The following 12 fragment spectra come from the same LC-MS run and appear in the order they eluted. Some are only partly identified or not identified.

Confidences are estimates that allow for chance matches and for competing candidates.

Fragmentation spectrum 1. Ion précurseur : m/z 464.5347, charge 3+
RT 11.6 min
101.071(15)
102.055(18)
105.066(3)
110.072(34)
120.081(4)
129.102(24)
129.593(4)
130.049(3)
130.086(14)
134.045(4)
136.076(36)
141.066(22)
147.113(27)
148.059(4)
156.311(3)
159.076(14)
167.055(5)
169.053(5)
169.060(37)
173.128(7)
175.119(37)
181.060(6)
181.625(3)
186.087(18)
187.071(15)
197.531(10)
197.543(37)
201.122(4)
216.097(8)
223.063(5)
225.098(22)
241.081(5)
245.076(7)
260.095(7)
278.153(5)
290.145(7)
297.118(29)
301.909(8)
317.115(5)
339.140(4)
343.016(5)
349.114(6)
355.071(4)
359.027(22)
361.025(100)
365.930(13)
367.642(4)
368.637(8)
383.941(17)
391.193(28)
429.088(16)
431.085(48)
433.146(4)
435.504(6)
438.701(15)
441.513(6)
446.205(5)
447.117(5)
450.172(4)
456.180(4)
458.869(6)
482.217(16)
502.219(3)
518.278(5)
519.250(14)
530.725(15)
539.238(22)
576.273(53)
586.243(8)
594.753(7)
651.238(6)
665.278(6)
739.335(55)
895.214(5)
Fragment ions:
y1 +R	175.119
y2 +D	290.145
y3 +T	391.193
y4 +Q	519.250
y5 +G	576.273
y6 +Y	739.335
y7++ +H	438.701
y8++ +S	482.217
y9++ +N	539.238
b2 +Q[Deamidated]G	187.071
y9-NH3++	530.725
y10-NH3++	594.753
b2-H2O	169.060
b3-H2O	297.118
a1	102.055
a2	159.076
GQ internal	186.087
SH internal	225.098
NSH internal	339.140
imm(Q)	101.071
imm(H)	110.072
imm(Y)	136.076
Possible sequences:
1. Q[Deamidated]GQNSHYGQTDR, 90%
2. QGQ[Deamidated]NSHYGQTDR, 10%
The peaks do not settle the modification site.
Calculated monoisotopic mass: 1390.5862 Da; Neutral mass: 1390.582 Da

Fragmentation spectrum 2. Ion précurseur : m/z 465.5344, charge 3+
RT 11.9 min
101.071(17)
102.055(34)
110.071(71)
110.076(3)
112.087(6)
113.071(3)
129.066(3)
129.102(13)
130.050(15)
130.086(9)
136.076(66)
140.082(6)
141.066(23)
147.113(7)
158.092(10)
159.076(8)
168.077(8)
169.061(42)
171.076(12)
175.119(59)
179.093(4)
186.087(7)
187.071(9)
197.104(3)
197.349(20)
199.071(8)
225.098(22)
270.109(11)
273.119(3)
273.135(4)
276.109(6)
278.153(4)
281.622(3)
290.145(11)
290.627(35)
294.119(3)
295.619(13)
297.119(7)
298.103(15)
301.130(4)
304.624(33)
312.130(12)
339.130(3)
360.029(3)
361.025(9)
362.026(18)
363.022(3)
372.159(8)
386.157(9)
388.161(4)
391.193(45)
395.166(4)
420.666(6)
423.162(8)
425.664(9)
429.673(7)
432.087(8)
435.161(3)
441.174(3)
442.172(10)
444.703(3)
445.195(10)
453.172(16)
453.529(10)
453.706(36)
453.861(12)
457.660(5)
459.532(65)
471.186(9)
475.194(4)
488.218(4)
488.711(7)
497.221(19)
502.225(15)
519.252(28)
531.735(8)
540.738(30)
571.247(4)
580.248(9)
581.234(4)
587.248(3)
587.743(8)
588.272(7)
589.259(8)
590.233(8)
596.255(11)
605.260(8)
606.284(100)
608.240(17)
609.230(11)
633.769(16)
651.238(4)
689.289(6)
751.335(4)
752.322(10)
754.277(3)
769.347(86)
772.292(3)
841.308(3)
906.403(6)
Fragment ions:
y1 +R	175.119
y2 +D	290.145
y3 +T	391.193
y4 +Q	519.252
y5 +S	606.284
y6 +Y	769.347
y7 +H	906.403
y7++	453.706
y8++ +S	497.221
y9++ +S	540.738
y10++ +Q[Deamidated]	605.260
y11++ +G	633.769
b2 +QG	186.087
y2-NH3	273.119
y4-NH3	502.225
y5-H2O	588.272
y5-NH3	589.259
y6-H2O	751.335
y6-NH3	752.322
y7-H2O++	444.703
y7-NH3++	445.195
y8-H2O++	488.218
y8-NH3++	488.711
y9-H2O++	531.735
y10-H2O++	596.255
b2-H2O	168.077
b2-NH3	169.061
b3-H2O	297.119
b3-NH3	298.103
b5-H2O	471.186
b6-H2O	608.240
b6-NH3	609.230
b6-H2O++	304.624
b7-NH3	772.292
b7-H2O++	386.157
b8-H2O++	429.673
a1	101.071
a2	158.092
parent-H2O+++	459.532
GQ[Deamidated]-CO internal	159.076
GQ[Deamidated] internal	187.071
SH-CO internal	197.104
SH internal	225.098
HY-CO internal	273.135
SSH-H2O internal	294.119
HY internal	301.130
SSH internal	312.130
SHY internal	388.161
Q[Deamidated]SSH internal	441.174
SSHY internal	475.194
imm(H)	110.071
imm(R-NH3)	112.087
imm(Y)	136.076
Possible sequences:
1. QGQ[Deamidated]SSHYSQTDR, 99%
Calculated monoisotopic mass: 1393.5858 Da; Neutral mass: 1393.581 Da

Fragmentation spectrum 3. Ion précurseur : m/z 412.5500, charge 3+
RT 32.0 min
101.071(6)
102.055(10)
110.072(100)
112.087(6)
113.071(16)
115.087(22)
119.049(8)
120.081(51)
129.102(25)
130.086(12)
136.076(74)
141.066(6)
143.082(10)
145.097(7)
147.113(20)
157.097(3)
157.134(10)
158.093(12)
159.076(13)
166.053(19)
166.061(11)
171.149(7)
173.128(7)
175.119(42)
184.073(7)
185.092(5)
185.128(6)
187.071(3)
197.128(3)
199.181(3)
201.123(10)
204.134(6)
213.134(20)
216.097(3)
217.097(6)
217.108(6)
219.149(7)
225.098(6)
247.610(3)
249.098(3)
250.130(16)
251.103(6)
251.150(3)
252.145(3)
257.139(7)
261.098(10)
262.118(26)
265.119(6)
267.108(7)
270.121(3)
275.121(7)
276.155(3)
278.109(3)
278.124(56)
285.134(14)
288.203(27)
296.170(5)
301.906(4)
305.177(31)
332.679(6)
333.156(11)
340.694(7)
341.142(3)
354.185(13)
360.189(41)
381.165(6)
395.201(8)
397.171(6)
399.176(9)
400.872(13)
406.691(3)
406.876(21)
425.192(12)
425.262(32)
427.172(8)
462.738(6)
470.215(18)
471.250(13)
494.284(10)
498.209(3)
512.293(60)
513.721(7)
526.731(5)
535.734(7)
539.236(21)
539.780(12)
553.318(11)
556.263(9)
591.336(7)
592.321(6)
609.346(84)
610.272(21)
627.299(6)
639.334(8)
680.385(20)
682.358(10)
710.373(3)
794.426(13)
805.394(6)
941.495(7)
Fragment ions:
y1 +R	175.119
y2 +I	288.203
y3 +H	425.262
y3++	213.134
y4 +S	512.293
y5 +P	609.346
y5++	305.177
y6 +A	680.385
y6++	340.694
y7 +N	794.426
y8 +F	941.495
y8++	471.250
y9++ +H	539.780
y9+++	360.189
b4	556.263
b5 +A	627.299
y1-NH3	158.093
y4-H2O	494.284
y5-H2O	591.336
y5-NH3	592.321
y5-H2O++	296.170
y8-NH3++	462.738
b2-NH3	278.124
b3-NH3	425.192
b4-NH3	539.236
b4-NH3++	270.121
b5-NH3	610.272
parent-NH3+++	406.876
PS-CO internal	157.097
PS internal	185.092
SH internal	225.098
HI internal	251.150
HF-CO internal	257.139
FN internal	262.118
HF internal	285.134
FNA internal	333.156
HFN internal	399.176
HFNA internal	470.215
imm(H)	110.072
imm(R-NH3)	112.087
imm(F)	120.081
Possible sequences:
1. R[Deamidated]HFNAPSHIR, 99%
Calculated monoisotopic mass: 1234.6319 Da; Neutral mass: 1234.628 Da

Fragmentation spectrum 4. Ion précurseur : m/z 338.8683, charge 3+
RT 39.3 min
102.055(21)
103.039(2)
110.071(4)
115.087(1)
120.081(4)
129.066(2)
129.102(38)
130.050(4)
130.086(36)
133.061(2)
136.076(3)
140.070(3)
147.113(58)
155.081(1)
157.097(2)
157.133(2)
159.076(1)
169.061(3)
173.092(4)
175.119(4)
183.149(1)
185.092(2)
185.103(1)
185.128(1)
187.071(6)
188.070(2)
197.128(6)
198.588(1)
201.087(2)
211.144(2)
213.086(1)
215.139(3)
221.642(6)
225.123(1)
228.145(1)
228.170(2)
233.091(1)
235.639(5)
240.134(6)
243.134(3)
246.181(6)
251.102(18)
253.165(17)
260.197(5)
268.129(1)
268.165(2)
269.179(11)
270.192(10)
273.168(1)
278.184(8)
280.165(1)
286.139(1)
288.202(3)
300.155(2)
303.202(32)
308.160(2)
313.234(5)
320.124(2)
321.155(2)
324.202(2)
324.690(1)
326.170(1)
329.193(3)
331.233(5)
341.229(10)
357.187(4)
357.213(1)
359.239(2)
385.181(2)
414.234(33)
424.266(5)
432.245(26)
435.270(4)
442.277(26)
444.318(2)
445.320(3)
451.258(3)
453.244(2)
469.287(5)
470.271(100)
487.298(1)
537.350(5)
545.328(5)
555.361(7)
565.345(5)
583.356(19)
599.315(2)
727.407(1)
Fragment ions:
y1 +K	147.113
y2 +V	246.181
y3 +G	303.202
y4 +E	432.245
y5 +I	545.328
y5++	273.168
y8++ +RAE	451.258
b2 +LR	270.192
b3 +A	341.229
b4 +E	470.271
b4++	235.639
b5 +I	583.356
y1-H2O	129.102
y1-NH3	130.086
y2-H2O	228.170
y4-H2O	414.234
b2-NH3	253.165
b3-NH3	324.202
b4-NH3	453.244
b5-H2O	565.345
a3	313.234
a4	442.277
a5	555.361
GV internal	157.097
EG-CO internal	159.076
EG-H2O internal	169.061
AE-CO internal	173.092
EG internal	187.071
AE internal	201.087
EI-CO internal	215.139
EI-H2O internal	225.123
RA internal	228.145
EI internal	243.134
EGV-H2O internal	268.129
EGV internal	286.139
IEG internal	300.155
RAE internal	357.187
imm(E)	102.055
Possible sequences:
1. LRAEIEGVK, 99%
Calculated monoisotopic mass: 1013.5869 Da; Neutral mass: 1013.583 Da

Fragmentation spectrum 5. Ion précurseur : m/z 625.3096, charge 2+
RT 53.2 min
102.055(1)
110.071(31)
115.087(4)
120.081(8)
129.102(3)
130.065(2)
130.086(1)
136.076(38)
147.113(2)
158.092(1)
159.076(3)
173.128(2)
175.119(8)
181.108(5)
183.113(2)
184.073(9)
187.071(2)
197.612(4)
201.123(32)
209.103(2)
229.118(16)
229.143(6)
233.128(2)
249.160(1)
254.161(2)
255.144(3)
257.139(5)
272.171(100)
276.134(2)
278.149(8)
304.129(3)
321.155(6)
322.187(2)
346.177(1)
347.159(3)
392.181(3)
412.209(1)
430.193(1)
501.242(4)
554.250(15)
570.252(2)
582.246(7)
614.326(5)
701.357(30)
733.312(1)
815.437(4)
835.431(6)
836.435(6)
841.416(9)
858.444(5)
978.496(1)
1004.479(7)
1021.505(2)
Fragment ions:
y1 +R	175.119
y2 +P	272.171
y4 +ND	501.242
y5 +L	614.326
y6 +S	701.357
y7 +R[Deamidated]	858.444
y8 +Y	1021.505
b2 +DL	229.118
b3 +Y	392.181
y1-NH3	158.092
y2-H2O	254.161
y2-NH3	255.144
y7-NH3	841.416
y8-NH3	1004.479
a2	201.123
YR[Deamidated] internal	321.155
SLND internal	430.193
imm(Y)	136.076
Possible sequences:
1. DLYR[Deamidated]SLNDPR, 98%
Calculated monoisotopic mass: 1248.6099 Da; Neutral mass: 1248.605 Da

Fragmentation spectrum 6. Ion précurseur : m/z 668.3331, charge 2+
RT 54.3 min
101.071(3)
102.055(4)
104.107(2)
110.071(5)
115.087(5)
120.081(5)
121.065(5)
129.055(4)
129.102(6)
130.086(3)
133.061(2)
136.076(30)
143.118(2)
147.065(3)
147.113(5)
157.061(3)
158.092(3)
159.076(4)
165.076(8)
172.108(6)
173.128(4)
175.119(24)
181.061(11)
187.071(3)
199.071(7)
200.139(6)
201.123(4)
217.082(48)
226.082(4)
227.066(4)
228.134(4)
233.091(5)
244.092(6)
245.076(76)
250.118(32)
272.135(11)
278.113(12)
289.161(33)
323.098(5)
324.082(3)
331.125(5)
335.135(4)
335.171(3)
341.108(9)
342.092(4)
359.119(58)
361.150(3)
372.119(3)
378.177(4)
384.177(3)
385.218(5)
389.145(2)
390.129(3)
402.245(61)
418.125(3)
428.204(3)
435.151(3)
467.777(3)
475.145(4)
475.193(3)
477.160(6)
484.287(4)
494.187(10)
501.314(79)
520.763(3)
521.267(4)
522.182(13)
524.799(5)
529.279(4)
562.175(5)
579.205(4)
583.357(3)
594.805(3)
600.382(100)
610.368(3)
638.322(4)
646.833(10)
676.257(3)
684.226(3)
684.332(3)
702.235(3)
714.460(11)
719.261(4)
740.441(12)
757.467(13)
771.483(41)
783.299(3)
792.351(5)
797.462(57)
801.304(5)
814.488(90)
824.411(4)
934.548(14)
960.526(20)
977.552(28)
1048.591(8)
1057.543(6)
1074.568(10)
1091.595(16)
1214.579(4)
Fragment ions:
y1 +R	175.119
y2 +N	289.161
y3 +L	402.245
y4 +V	501.314
y5 +V	600.382
y6 +R[Deamidated]	757.467
y7 +G	814.488
y8 +Y	977.552
y9 +N	1091.595
b2 +DE	245.076
b3 +N	359.119
b4 +Y	522.182
b5 +G	579.205
y1-NH3	158.092
y2-NH3	272.135
y3-NH3	385.218
y4-NH3	484.287
y5-NH3	583.357
y6-NH3	740.441
y7-NH3	797.462
y8-NH3	960.526
y9-NH3	1074.568
b2-H2O	227.066
b3-H2O	341.108
b3-NH3	342.092
b5-NH3	562.175
b6-NH3	719.261
a2	217.082
a3	331.125
a4	494.187
LN-CO internal	200.139
EN-H2O internal	226.082
LN internal	228.134
EN internal	244.092
NY-CO internal	250.118
NY internal	278.113
NYG internal	335.135
YGR[Deamidated] internal	378.177
imm(E)	102.055
imm(Y)	136.076
Possible sequences:
1. DENYGR[Deamidated]VVLNR, 98%
Calculated monoisotopic mass: 1334.6579 Da; Neutral mass: 1334.652 Da

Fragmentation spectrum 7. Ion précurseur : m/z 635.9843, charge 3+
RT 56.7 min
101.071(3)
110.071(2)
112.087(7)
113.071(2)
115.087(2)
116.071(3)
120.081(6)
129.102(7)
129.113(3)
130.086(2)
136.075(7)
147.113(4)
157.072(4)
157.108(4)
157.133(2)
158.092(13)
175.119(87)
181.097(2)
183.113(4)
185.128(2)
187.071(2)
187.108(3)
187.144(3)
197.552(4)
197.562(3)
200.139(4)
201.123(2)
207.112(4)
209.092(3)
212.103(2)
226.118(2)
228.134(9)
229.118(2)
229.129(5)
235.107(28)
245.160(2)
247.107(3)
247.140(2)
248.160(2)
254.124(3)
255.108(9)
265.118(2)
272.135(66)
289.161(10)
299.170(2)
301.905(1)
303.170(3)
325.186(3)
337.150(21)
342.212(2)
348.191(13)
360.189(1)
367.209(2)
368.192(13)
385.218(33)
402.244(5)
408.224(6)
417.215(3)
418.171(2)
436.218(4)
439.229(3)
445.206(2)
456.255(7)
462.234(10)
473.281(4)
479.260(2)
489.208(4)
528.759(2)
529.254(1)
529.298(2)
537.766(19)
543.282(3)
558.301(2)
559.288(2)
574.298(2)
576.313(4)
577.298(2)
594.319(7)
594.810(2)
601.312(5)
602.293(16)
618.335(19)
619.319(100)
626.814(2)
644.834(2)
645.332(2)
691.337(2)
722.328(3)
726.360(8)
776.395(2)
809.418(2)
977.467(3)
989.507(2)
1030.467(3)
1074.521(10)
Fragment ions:
y1 +K	147.113
y2 +T	248.160
y8	977.467
y9 +P	1074.521
y9++	537.766
y11++ +TL	644.834
y12++ +Y	726.360
y1-H2O	129.102
y1-NH3	130.086
y2-NH3++	116.071
y3-H2O++	181.097
y9-H2O++	528.759
y9-NH3++	529.254
b2-H2O	209.092
b3-H2O	337.150
b4-H2O	436.218
imm(Q)	101.071
imm(R-NH3)	112.087
imm(R)	129.113
imm(Y)	136.075
y11++ 13C	645.332
Possible sequences:
1. EPQVYTLPPSREEMTK isolated at M+1, 90%
Calculated monoisotopic mass: 1903.9350 Da; Neutral mass: 1904.931 Da (M+1 peak)

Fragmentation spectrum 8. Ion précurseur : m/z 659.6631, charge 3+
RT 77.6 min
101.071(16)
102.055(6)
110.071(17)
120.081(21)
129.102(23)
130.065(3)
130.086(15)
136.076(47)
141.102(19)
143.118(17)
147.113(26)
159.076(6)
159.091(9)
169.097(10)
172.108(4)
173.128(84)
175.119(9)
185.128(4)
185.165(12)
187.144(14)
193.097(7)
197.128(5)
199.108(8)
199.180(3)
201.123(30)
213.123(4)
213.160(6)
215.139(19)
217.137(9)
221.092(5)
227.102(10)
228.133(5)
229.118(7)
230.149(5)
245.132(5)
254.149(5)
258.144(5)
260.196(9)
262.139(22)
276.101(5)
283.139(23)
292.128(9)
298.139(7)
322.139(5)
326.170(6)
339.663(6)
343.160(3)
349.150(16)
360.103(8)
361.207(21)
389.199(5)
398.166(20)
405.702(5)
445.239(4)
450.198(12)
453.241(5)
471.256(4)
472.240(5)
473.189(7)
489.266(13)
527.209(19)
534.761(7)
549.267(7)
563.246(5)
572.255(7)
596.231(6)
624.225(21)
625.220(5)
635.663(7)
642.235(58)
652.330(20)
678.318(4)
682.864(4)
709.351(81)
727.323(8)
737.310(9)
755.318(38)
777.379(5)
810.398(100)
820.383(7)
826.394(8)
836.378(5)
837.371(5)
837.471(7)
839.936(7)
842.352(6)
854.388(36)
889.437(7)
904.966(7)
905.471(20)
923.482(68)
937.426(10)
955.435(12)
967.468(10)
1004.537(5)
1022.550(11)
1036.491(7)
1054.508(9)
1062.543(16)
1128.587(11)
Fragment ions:
y1 +K	147.113
y2 +D	262.139
y3 +V	361.207
y4 +Q	489.266
y5 +Y	652.330
y6 +G	709.351
y7 +T	810.398
y7++	405.702
y8 +L	923.482
y9 +V	1022.550
b2 +SL	201.123
b7	727.323
b8 +D	842.352
b9 +L	955.435
b10 +V	1054.508
y1-H2O	129.102
y1-NH3	130.086
y4-H2O	471.256
y4-NH3	472.240
y8-H2O	905.471
y8-H2O++	453.241
y9-H2O	1004.537
b9-H2O	937.426
b10-H2O	1036.491
a2	173.128
TG internal	159.076
LV-CO internal	185.165
LT-CO internal	187.144
GY-CO internal	193.097
LT-H2O internal	197.128
LV internal	213.160
LT internal	215.139
GY internal	221.092
QV internal	228.133
DL internal	229.118
PGQ internal	283.139
YQ internal	292.128
TGY internal	322.139
QVD internal	343.160
GYQ internal	349.150
N[Deamidated]ED internal	360.103
PGQN[Deamidated] internal	398.166
TGYQ internal	450.198
N[Deamidated]EDL internal	473.189
PGQN[Deamidated]E internal	527.209
PGQN[Deamidated]ED internal	642.235
imm(Q)	101.071
imm(E)	102.055
imm(Y)	136.076
Possible sequences:
1. SLPGQN[Deamidated]EDLVLTGYQVDK, 60%
2. SLPGQ[Deamidated]NEDLVLTGYQVDK, 35%
The peaks do not settle the modification site.
Neutral mass: 1975.967 Da

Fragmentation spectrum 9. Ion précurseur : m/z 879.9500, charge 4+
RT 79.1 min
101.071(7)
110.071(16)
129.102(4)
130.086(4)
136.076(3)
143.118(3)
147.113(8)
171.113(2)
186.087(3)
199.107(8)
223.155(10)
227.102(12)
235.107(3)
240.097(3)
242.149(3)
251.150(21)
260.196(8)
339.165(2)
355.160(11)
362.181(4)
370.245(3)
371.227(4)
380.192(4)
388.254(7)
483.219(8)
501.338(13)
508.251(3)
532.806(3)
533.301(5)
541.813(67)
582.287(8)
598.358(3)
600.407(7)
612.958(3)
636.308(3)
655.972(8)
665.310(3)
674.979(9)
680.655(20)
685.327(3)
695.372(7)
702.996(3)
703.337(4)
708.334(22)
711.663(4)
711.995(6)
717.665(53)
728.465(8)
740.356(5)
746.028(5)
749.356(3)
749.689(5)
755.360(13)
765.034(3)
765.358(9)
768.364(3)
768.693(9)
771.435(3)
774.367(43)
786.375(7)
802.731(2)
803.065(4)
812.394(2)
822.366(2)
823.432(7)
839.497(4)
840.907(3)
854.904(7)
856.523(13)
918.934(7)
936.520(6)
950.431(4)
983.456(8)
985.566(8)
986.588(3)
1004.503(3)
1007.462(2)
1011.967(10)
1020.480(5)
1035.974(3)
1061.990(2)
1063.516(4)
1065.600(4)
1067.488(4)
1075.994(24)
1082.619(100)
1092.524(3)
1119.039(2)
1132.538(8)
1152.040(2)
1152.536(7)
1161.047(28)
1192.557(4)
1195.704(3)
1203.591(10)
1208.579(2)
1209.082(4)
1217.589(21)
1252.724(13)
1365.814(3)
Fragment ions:
y1 +K	147.113
y2 +L	260.196
y3 +Q	388.254
y4 +L	501.338
y5 +V	600.407
y6 +Q	728.465
y7 +Q	856.523
y8 +E	985.566
y9 +P	1082.619
y9++	541.813
y10 +L	1195.704
y10++	598.358
y11 +G	1252.724
y12 +L	1365.814
b2 +HL	251.150
b3 +E	380.192
b4 +Q	508.251
b5 +Q	636.308
b6 +E	765.358
b7 +G	822.366
b8 +Q	950.431
b9 +L	1063.516
b10 +E	1192.557
b11++ +H	665.310
b13++ +LE	786.375
b14++ +H	854.904
b15++ +Q	918.934
b15+++	612.958
b16++ +E	983.456
b16+++	655.972
b17++ +G	1011.967
b17+++	674.979
b18++ +Q	1075.994
b18+++	717.665
b19++ +L	1132.538
b19+++	755.360
b20++ +G	1161.047
b20+++	774.367
b21++ +L	1217.589
y1-H2O	129.102
y1-NH3	130.086
y3-H2O	370.245
y3-NH3	371.227
y7-NH3	839.497
y9-NH3	1065.600
y9-H2O++	532.806
y9-NH3++	533.301
b3-H2O	362.181
b18-NH3++	1067.488
b20-H2O++	1152.040
b20-NH3++	1152.536
b21-H2O++	1208.579
b21-NH3++	1209.082
a2	223.155
LG-CO internal	143.118
LG internal	171.113
GQ internal	186.087
PE-CO internal	199.107
PE internal	227.102
QL internal	242.149
PEQ internal	355.160
PEQQ internal	483.219
PEQQV internal	582.287
PEQQVL internal	695.372
imm(Q)	101.071
imm(H)	110.071
Possible sequences:
1. HLEQQEGQLEHLEHQEGQLGLPEQQVLQLK isolated at M+1, 90%
Calculated monoisotopic mass: 3514.7805 Da; Neutral mass: 3515.771 Da (M+1 peak)

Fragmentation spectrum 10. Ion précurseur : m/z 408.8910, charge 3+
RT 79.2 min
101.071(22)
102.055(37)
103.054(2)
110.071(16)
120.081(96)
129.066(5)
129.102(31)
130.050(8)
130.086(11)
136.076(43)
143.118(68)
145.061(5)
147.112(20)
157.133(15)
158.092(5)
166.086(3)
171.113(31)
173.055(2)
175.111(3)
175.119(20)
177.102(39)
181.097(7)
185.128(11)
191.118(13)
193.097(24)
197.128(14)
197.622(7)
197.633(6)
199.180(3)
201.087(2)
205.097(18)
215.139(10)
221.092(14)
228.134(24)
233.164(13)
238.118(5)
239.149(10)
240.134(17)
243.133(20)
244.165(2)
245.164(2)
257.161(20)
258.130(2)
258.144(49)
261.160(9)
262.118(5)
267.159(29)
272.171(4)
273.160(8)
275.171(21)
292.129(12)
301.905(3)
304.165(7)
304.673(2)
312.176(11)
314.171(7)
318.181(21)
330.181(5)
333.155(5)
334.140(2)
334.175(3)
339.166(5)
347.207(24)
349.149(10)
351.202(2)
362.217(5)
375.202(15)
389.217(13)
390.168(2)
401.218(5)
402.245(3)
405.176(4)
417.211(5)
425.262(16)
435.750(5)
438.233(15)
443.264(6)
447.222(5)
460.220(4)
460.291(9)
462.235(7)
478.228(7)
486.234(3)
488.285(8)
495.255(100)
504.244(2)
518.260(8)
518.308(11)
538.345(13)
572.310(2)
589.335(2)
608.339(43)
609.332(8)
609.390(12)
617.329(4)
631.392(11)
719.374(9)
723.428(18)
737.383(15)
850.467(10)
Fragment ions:
y1 +K	147.112
y2 +Q	275.171
y3 +Y	438.233
y4 +G	495.255
y5 +I	608.339
y5++	304.673
y6 +E	737.383
y7 +L	850.467
b2 +AV	171.113
b3 +G	228.134
b4 +F	375.202
b5 +L	488.285
b6 +E	617.329
y1-H2O	129.102
y1-NH3	130.086
y2-H2O	257.161
y2-NH3	258.144
y4-NH3	478.228
y6-H2O	719.374
a2	143.118
a4	347.207
a5	460.291
a6	589.335
GF-CO internal	177.102
GY-CO internal	193.097
GF internal	205.097
LE-CO internal	215.139
GY internal	221.092
FL-CO internal	233.164
LE internal	243.133
FL internal	261.160
YQ internal	292.129
VGF internal	304.165
GFL internal	318.181
IGY internal	334.175
GYQ internal	349.149
GFLE internal	447.222
IGYQ internal	462.235
imm(Q)	101.071
imm(E)	102.055
imm(F)	120.081
imm(Y)	136.076
Possible sequences:
1. AVGFLEIGYQK, 99%
Calculated monoisotopic mass: 1223.6550 Da; Neutral mass: 1223.651 Da

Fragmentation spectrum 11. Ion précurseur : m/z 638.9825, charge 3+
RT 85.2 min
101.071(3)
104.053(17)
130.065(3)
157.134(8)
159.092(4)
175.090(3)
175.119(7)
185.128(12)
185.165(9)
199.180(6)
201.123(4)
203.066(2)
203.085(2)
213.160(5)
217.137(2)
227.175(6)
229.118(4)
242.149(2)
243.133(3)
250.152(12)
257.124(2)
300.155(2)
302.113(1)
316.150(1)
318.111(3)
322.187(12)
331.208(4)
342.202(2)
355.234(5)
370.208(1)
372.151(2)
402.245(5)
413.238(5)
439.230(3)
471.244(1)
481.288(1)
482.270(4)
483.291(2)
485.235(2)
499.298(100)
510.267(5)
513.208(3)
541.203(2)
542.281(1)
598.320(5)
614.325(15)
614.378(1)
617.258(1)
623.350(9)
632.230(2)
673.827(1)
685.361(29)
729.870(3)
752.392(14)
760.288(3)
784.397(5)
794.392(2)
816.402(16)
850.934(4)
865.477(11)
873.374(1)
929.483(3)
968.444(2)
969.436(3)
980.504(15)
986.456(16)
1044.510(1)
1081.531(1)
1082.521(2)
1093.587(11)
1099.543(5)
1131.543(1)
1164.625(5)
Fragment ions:
y1 +R	175.119
y3 +GV	331.208
y4 +A	402.245
y5 +P	499.298
y5++	250.152
y6 +D	614.325
y7 +A	685.361
y8 +M	816.402
y9 +L	929.483
y10 +D	1044.510
y11 +S	1131.543
b2 +IL	227.175
b3 +Q	355.234
b4 +Q	483.291
b5 +D	598.320
b6 +W	784.397
b8 +SD	986.456
b9 +L	1099.543
y5-NH3	482.270
b8-H2O	968.444
b8-NH3	969.436
b9-H2O	1081.531
b9-NH3	1082.521
a2	199.180
MA-CO internal	175.090
DL-CO internal	201.123
SD internal	203.066
MA internal	203.085
DL internal	229.118
LQ internal	242.149
QQ internal	257.124
DW internal	302.113
SDL internal	316.150
MAD internal	318.111
LQQ internal	370.208
QQD internal	372.151
LQQD internal	485.235
imm(Q)	101.071
imm(M)	104.053
imm(W)	159.092
Possible sequences:
1. ILQQDWSDLMADPAGVR, 99%
Calculated monoisotopic mass: 1913.9305 Da; Neutral mass: 1913.926 Da

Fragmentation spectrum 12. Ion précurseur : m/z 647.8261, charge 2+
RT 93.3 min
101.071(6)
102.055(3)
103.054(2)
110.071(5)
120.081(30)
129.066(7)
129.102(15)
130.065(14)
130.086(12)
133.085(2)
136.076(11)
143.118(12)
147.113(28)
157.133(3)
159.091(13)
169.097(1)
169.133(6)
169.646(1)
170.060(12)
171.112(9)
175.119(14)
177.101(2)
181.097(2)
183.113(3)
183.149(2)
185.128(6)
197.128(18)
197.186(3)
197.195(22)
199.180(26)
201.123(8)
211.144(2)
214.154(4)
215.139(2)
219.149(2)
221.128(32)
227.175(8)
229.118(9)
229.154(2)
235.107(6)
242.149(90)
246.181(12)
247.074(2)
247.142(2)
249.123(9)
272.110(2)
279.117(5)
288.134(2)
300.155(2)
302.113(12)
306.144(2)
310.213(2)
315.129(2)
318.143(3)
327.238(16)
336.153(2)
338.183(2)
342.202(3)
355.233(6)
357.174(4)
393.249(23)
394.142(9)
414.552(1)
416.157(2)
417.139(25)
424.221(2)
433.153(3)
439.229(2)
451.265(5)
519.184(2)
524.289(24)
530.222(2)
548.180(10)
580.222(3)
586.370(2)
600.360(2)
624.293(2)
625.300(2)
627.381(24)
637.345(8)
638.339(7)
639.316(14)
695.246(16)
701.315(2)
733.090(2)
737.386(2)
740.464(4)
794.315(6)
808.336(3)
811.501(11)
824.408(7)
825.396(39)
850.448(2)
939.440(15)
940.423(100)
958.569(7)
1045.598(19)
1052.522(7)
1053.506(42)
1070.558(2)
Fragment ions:
y1 +K	147.113
y2 +V	246.181
y3 +F	393.249
y4 +M	524.289
y5 +N[Deamidated]	639.316
y6 +W	825.396
y7 +D	940.423
y8 +I	1053.506
b2 +AG	129.066
b3 +L	242.149
b4 +I	355.233
y1-H2O	129.102
y1-NH3	130.086
y2-NH3	229.154
a2	101.071
a3	214.154
a4	327.238
GL-CO internal	143.118
GL internal	171.112
LI-CO internal	199.180
ID-CO internal	201.123
FV-CO internal	219.149
LI internal	227.175
ID internal	229.118
N[Deamidated]M internal	247.074
FV internal	247.142
MF internal	279.117
DW internal	302.113
LID internal	342.202
N[Deamidated]MF internal	394.142
DWN[Deamidated] internal	417.139
WN[Deamidated]M internal	433.153
IDWN[Deamidated] internal	530.222
DWN[Deamidated]M internal	548.180
WN[Deamidated]MF internal	580.222
imm(F)	120.081
imm(W)	159.091
Possible sequences:
1. AGLIDWN[Deamidated]MFVK, 99%
Calculated monoisotopic mass: 1293.6427 Da; Neutral mass: 1293.638 Da

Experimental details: Material from Homo sapiens was analysed. Saliva proteomes were collected with cotton swabs from healthy donors at waking and after breakfast and tooth brushing. Single-run and basic reversed-phase fractionated measurements quantify human and bacterial proteins. The design supports comparing the waking state with the post-prandial state. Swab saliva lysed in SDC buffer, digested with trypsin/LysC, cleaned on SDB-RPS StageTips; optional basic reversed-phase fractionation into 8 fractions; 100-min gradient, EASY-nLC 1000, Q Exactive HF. Sample details: material: saliva; clinical group: healthy; fraction: 8. The protein sample was treated with trypsin for digestion. Peptide fragmentation: HCD.